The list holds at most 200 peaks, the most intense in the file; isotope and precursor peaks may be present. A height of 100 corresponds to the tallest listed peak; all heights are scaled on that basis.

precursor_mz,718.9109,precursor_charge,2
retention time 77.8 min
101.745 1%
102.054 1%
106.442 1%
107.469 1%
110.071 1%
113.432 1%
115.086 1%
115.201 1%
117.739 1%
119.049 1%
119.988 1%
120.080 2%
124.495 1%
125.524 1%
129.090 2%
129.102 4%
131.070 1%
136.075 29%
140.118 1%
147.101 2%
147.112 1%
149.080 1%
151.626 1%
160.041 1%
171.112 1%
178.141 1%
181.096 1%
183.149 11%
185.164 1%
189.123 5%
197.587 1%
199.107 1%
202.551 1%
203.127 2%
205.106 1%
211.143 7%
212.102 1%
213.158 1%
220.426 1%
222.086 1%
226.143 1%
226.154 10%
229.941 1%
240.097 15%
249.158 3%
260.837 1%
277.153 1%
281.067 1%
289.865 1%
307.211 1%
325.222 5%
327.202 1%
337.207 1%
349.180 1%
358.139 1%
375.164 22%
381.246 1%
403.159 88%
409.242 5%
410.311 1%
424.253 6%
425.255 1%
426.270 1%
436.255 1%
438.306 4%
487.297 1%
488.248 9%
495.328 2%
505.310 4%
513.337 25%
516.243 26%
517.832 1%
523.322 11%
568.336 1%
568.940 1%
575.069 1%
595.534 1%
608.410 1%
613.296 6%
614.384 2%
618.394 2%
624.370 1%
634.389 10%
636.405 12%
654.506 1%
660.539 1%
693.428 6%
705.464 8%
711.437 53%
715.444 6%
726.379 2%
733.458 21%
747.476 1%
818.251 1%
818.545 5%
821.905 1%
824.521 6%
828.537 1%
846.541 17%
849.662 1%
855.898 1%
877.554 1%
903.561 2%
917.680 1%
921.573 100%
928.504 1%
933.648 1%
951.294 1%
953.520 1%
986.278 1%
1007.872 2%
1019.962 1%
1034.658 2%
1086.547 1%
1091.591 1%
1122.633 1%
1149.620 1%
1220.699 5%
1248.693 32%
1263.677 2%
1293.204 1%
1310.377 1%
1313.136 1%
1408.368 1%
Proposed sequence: (-17.03)-QQYLPLPTPKVIG
Estimated confidence: 99%
Theoretical neutral mass: 1435.8075 Da; Error: -0.2 ppm; Organism: Bos taurus
Fragment matches: 136.075 (imm Y), 171.112 (y2-18), 181.096 (internal PT-18), 183.149 (internal LP-28), 185.164 (internal VI-28), 189.123 (y2), 199.107 (internal PT), 211.143 (internal LP), 212.102 (a2), 213.158 (internal VI), 222.086 (b2-18), 226.154 (internal PK), 240.097 (b2), 249.158 (internal YL-28), 277.153 (internal YL), 325.222 (internal PKV), 327.202 (internal TPK), 375.164 (a3), 403.159 (b3), 409.242 (internal PLPT), 424.253 (internal PTPK), 425.255 (internal PTPK+i), 426.270 (internal TPKV), 438.306 (internal PKVI), 488.248 (a4), 513.337 (y5), 516.243 (b4), 517.832 (y10(2+)), 523.322 (internal PTPKV), 613.296 (b5), 614.384 (y6), 634.389 (internal PLPTPK), 636.405 (internal PTPKVI), 693.428 (y7-18), 711.437 (y7), 726.379 (b6), 824.521 (y8), 903.561 (y9-18), 921.573 (y9), 1034.658 (y10), 1149.620 (b10), 1220.699 (a11), 1248.693 (b11)

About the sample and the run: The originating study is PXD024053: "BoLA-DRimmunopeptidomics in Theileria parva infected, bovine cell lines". Sample organism: Bos taurus. These peptides were analyzed without prior protease digestion.